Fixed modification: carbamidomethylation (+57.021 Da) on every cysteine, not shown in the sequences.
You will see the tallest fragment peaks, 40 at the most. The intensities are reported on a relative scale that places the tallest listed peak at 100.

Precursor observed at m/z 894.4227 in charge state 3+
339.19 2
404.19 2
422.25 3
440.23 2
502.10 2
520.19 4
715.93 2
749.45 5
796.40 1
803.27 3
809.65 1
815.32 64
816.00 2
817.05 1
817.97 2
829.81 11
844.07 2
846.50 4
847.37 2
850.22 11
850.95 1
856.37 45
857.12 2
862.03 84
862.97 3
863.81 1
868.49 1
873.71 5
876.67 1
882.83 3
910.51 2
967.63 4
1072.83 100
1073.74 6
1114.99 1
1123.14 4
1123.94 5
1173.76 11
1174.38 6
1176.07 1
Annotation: 846.50 [y16++], 910.51 [y17++], 967.63 [y18++], 1072.83 [y20++], 1123.14 [y21++], 1173.76 [y22++], 815.32 [y23+++], 339.19 [b4-H3PO4], 440.23 [b5-H3PO4], 520.19 [b5-H2O], 862.03 [prec-H3PO4+++]
Proposed sequence: S(+79.97)APTTPINQNAAAAFAAVSEEERQK
Reliability: likely
Other possibilities: SAPTT(+79.97)PINQNAAAAFAAVSEEERQK, unlikely; SAPT(+79.97)TPINQNAAAAFAAVSEEERQK, unlikely
The doubt is over which residue is modified.
Precursor neutral mass: 2680.246 Da

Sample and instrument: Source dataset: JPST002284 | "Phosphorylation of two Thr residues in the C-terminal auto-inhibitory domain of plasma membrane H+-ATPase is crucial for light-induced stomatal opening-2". The sample derives from Arabidopsis thaliana. Sample conditions: material: guard cell protoplasts; extract: phosphopeptide enrichment (HAMMOC titania). The digestion used trypsin. Acquisition instrument: LTQ Orbitrap. The fragment scans are low resolution (about ±0.5 m/z).